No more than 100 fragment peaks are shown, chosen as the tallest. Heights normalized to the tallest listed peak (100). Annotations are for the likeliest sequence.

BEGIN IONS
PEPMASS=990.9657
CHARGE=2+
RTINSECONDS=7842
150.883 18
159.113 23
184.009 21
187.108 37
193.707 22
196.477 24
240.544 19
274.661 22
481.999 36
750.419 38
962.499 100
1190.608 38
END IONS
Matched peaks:
| m/z | ion |
|---|---|
| 750.419 | y6 |
| 962.499 | y8 +PD |
| 1190.608 | y10 +DL |
| 187.108 | b2 +SV |
| 159.113 | a2 |
Matches: {"SVVC[+58.0055]QESDLPDELLYGR": "90%"}
Formula: C84H133N21O32S | Share of listed intensity explained: 59%

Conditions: The sample derives from Homo sapiens. Sample conditions: material: immortalized podocytes, streptavidin pulldown; treatment: BioID bait Rac1; genotype: wild type. Digestion was done with trypsin. Run on Orbitrap Fusion.